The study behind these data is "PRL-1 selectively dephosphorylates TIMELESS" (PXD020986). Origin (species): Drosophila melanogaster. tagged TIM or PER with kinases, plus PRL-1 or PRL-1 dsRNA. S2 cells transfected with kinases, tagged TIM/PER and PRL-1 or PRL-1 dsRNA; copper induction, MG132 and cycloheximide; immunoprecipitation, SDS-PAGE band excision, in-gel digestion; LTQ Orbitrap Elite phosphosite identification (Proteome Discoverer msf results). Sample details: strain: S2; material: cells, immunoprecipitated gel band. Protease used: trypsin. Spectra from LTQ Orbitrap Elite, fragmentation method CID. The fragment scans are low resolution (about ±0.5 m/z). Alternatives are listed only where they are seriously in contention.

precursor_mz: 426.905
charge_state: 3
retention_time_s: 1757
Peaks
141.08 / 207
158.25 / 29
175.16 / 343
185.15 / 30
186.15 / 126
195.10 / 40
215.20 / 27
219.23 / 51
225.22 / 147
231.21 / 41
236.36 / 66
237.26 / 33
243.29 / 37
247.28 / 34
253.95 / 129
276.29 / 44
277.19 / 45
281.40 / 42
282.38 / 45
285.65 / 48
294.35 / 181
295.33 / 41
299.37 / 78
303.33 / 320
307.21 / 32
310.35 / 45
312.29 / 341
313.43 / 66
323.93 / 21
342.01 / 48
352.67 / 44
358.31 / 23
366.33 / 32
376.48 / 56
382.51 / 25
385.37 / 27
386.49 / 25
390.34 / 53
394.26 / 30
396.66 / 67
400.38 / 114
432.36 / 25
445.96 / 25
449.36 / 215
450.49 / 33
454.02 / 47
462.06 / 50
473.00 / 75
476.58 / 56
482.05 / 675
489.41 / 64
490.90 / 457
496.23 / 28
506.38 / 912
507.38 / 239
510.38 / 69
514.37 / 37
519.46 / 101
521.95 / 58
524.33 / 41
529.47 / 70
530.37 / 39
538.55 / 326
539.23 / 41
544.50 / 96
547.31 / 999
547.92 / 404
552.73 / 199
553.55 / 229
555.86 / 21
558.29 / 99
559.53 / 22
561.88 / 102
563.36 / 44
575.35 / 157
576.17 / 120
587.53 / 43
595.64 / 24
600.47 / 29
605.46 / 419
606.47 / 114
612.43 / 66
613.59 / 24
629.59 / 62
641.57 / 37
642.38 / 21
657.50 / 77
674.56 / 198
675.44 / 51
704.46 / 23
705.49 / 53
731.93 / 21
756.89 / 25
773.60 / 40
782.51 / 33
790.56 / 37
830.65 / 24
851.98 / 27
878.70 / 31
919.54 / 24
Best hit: K(cam)LEFVVGHHR [weak] or (cam)-KLEFVVGHHR [weak]
The doubt is over which residue is modified.
Taxon: Drosophila melanogaster
Precursor neutral mass: 1277.693 Da
Peak identities (best match): y1+ at 175.16 | y2+ at 312.29 | y3+ at 449.36 | y3++ at 225.22 | y4+ at 506.38 | y4++ at 253.95 | y5+ at 605.46 | y5++ at 303.33 | y6+ at 704.46 | y8++ at 490.90 | y9++ at 547.31 | b2+ at 299.37 | b4+ at 575.35 | b5+ at 674.56 | b6+ at 773.60 | b7+ at 830.65 | b9++ at 552.73 | y8-H2O++ at 482.05 | y9-H2O++ at 538.55 | a3+ at 400.38 | y2-H2O+ or y5-H2O++ at 294.35 | y3+ 13C at 450.49 | y4+ 13C at 507.38 | y5+ 13C at 606.47 | b5+ 13C at 675.44